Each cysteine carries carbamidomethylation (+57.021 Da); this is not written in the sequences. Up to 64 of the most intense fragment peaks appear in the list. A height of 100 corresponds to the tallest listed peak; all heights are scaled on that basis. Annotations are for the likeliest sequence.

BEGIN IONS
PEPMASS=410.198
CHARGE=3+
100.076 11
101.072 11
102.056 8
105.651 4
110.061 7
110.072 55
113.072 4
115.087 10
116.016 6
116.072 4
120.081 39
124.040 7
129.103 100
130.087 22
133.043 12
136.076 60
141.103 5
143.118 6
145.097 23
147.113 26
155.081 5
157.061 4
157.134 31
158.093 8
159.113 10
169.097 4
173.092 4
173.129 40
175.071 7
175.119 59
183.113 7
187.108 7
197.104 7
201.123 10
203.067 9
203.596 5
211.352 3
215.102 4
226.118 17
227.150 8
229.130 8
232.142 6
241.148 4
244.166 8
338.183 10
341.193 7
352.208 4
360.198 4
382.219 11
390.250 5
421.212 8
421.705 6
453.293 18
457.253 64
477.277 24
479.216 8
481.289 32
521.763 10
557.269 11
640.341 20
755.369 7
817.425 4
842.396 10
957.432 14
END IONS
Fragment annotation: imm(Y) = 136.076; y1 = 175.119; y4 = 477.277; a2 = 145.097; y5 = 640.341; y8 = 957.432; y7 = 842.396; y1-NH3 = 158.093; a3 = 244.166; y8^2 = 479.216; y6 = 755.369; y7^2 = 421.705; y3 = 390.250; b2-H2O = 155.081; b2 = 173.092
Sequences that fit:
- ATVDSDYSSKR | 0.99
Mods: none | Chemical formula: C50H81N15O21 | Calculated mass: 1227.5731 Da | Cleavages seen: 8 of 10

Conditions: The sample derives from Arabidopsis thaliana. Sample details: material: aerial tissues of seedlings; time: 2 weeks old; extract: anti-GFP co-immunoprecipitation after formaldehyde crosslinking. Proteins were proteolysed with trypsin. MS used: Q Exactive. Fragments with a clear isotope pattern were recalculated as singly charged ions.